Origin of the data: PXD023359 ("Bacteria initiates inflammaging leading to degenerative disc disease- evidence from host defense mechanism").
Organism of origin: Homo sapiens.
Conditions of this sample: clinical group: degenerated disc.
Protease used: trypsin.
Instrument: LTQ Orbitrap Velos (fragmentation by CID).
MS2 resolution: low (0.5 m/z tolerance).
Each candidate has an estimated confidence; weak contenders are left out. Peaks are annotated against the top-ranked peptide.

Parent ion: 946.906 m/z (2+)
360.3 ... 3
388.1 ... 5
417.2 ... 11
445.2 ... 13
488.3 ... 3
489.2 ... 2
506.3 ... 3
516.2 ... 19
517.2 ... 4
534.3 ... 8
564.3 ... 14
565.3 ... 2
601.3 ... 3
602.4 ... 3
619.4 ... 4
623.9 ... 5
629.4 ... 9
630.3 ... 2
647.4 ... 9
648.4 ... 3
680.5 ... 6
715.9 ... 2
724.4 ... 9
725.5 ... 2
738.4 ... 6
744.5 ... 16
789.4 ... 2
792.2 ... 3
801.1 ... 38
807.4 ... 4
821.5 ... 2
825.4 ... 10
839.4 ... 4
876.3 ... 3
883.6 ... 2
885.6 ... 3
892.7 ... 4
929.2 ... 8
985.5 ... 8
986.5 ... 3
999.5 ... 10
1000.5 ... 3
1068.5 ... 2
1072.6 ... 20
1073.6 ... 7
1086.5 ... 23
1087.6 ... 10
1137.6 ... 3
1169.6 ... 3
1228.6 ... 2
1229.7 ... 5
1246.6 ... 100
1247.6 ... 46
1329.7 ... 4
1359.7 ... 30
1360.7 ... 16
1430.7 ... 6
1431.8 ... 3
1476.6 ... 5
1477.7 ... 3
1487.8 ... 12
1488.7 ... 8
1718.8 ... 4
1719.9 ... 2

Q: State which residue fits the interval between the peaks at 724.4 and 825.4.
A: The separation is 101.0, consistent with threonine (T) at residue mass 101.0.

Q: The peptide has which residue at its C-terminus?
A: Arginine (R).

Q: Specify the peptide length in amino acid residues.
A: Length: 16 residues.

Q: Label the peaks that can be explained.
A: 360.3 y3, 388.1 b3-H2O, 417.2 y4, 445.2 b4-H2O, 506.3 a5, 516.2 b5-H2O, 517.2 b5-H2O isotope, 534.3 b5, 564.3 y5, 565.3 y5 isotope, 619.4 a6, 623.9 y10^2+, 629.4 b6-H2O, 630.3 b6-H2O isotope, 647.4 b6, 648.4 b6 isotope, 680.5 y11^2+, 715.9 y12^2+, 724.4 y6, 725.5 y6 isotope, 744.5 y13^2+, 801.1 y14^2+, 807.4 y7-H2O, 821.5 b7, 825.4 y7, 985.5 y8, 986.5 y8 isotope, 1068.5 b9, 1072.6 y9, 1073.6 y9 isotope, 1169.6 b10, 1228.6 y10-H2O, 1246.6 y10, 1247.6 y10 isotope, 1329.7 b11, 1359.7 y11, 1360.7 y11 isotope, 1430.7 y12, 1431.8 y12 isotope, 1476.6 b12, 1477.7 b12 isotope, 1487.8 y13, 1488.7 y13 isotope, 1718.8 b15, 1719.9 b15 isotope

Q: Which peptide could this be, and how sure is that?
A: EYLGAIC(pam)SC(cam)TC(cam)FGGQR (90%)

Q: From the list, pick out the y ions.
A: y3, y4, y5, y6, y7, y8, y9, y10, y11, y12, y13 and y14.

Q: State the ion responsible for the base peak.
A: It is y10 at m/z 1246.6: the last 10 residues (CSCTCFGGQR), charge 1+.